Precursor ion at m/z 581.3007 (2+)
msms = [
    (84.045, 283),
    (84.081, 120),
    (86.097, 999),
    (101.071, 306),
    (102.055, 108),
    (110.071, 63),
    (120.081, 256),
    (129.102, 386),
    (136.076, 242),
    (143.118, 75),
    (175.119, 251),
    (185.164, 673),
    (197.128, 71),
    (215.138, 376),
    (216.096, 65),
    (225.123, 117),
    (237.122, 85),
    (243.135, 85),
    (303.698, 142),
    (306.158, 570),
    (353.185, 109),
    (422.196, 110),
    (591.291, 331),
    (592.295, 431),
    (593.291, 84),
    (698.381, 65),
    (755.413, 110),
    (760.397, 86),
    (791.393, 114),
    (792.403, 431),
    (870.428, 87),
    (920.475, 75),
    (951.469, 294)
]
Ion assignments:
ion	m/z
imm. E-H2O	84.05
imm. L/I	86.10
imm. Q	101.07
a(1)	102.06
y(1)	175.12
a(2)	215.14
int. QS	216.10
b(2)-H2O	225.12
b(2)	243.14
y(2)	306.16
b(3)-H2O	353.19
y(5)	591.29
y(7)	791.39
ID: ELQSLGLDMR
Match confidence: very strong
Calculated mass: 1160.5860 Da; Precursor error: +0.8 ppm; Explained intensity: 49%; Protein match: DNA-directed RNA polymerase subunit beta (rpoB, Q8DS46); Position in protein: 1130-1139; Protein's organism: Streptococcus mutans; Measured neutral mass: 1160.587 Da; Order not fixed by the main ion series: E1-L2, S4-L5, G6-D8

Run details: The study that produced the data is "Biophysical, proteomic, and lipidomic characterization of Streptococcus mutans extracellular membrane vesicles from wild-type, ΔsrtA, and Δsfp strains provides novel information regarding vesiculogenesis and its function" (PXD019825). Derived from Streptococcus mutans serotype C. Conditions of this sample: material: cytoplasmic membrane; medium: Terleckyj defined medium; genotype: sfp deletion. Peptides were produced with trypsin as the protease. The instrument in this experiment was Q Exactive HF.